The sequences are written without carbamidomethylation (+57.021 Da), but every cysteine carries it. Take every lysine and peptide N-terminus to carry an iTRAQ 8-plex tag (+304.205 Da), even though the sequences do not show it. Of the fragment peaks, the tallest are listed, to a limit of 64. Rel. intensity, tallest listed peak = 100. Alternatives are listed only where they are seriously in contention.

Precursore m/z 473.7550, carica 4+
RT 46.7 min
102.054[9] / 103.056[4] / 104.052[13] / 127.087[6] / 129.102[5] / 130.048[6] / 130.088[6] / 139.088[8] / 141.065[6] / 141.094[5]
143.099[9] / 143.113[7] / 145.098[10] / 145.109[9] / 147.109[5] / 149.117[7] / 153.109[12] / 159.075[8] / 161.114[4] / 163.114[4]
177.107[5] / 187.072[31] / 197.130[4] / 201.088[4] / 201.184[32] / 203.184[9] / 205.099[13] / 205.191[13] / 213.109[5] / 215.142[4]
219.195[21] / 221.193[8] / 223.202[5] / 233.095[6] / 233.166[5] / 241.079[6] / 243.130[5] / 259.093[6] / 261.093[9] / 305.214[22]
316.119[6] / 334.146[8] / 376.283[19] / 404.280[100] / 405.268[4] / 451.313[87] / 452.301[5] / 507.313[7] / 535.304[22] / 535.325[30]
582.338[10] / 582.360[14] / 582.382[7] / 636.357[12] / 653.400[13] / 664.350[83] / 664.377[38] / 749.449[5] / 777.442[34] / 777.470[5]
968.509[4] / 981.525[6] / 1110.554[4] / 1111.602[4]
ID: VMEIFGEEAMK
Estimated probability: 0.99
Precursor mass error: -7.2 ppm
Intensity explained: 54%
Backbone bonds with an ion: 9 of 10
Residues the ladder does not order: none
Ions assigned: 451.313 (y1); 582.360 (y2); 653.400 (y3); 968.509 (y6); 404.280 (b1); 535.325 (b2); 664.377 (b3); 777.442 (b4); 981.525 (b6); 376.283 (a1); 636.357 (a3); 159.075 (int GE-CO); 187.072 (int GE); 201.088 (int EA); 205.099 (int FG); 233.095 (int ME-CO); 259.093 (int EE); 261.093 (int ME); 102.054 (imm(E)); 104.052 (imm(M)); 305.214 (whole tag)

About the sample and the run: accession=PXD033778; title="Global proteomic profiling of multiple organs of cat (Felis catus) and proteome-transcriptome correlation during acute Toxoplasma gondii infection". This one is from Felis catus. Conditions of this sample: time: 7 days post-infection. Proteins were subjected to digestion with trypsin. The peptides were measured on TripleTOF 5600.